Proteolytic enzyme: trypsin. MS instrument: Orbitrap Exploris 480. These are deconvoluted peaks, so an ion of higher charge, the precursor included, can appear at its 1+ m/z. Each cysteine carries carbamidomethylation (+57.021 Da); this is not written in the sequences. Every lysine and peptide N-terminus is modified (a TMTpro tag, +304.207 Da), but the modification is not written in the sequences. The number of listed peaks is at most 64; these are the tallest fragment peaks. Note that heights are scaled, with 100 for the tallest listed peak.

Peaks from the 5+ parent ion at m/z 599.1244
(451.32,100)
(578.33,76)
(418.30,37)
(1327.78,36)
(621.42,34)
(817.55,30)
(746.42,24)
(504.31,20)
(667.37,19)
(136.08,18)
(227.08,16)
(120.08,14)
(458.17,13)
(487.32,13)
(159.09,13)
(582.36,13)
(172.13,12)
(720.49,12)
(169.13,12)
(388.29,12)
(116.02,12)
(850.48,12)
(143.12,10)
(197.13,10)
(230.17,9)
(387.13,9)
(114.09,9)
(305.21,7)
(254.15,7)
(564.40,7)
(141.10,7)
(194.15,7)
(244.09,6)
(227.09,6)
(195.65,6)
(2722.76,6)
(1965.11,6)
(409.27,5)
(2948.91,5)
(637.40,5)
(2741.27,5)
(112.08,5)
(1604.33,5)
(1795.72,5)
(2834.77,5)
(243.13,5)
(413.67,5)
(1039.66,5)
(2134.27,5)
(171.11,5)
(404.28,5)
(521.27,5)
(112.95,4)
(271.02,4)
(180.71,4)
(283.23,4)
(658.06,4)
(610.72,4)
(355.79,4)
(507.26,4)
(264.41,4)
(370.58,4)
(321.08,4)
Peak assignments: internal LG-CO (143.12), internal PV-CO (169.13), internal LG (171.11), internal PV (197.13), internal EL (243.13), internal NE (244.09), internal PVG (254.15), intact tag (305.21), internal PCE (387.13), y5++ (409.27), b1+ (418.30), y1+ (451.32), internal APCE (458.17), y2+ (564.40), b2+ (578.33), y3+ (621.42), y4+ (720.49), b4+ (746.42), y5+ (817.55)
Sequence: ICPAPCEAACTLGINELPVGIK (90%)
Modified residues: only the fixed ones | Formula: C118[13C]14H221N29[15N]4O38S3 | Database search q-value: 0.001 | Precursor neutral mass: 2990.586 Da | Residues whose order the peaks leave open: P3-A4, P5-L17